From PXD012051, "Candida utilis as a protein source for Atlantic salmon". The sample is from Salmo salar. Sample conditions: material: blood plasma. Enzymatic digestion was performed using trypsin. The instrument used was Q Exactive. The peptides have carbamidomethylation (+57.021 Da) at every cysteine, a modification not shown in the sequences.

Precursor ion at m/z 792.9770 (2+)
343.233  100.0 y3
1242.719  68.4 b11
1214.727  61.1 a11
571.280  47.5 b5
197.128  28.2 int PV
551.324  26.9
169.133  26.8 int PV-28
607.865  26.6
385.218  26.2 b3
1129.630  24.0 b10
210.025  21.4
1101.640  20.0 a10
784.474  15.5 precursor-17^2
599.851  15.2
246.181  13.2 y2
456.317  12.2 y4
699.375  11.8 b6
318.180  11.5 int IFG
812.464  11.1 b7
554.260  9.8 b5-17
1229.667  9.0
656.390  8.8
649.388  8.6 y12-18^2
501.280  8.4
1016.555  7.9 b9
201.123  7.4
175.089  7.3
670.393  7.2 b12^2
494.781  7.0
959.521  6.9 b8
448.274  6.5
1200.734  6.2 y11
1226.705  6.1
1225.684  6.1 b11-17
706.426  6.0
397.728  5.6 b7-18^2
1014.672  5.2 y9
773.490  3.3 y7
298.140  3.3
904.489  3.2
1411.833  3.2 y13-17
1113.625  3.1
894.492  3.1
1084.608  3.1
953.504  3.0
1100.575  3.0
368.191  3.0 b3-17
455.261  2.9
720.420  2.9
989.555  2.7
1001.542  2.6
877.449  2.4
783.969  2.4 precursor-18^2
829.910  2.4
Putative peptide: RLDADKIFGLLPVK (confidence 0.99)
Modifications: none | Formula: C74H125N19O19 | Monoisotopic mass: 1583.9399 Da | Explained intensity: 74% | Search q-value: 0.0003 | Protein's organism: Salmo salar | Observed mass: 1583.939 Da | Order not fixed by the main ion series: R1-D3, A4-D5, V13-K14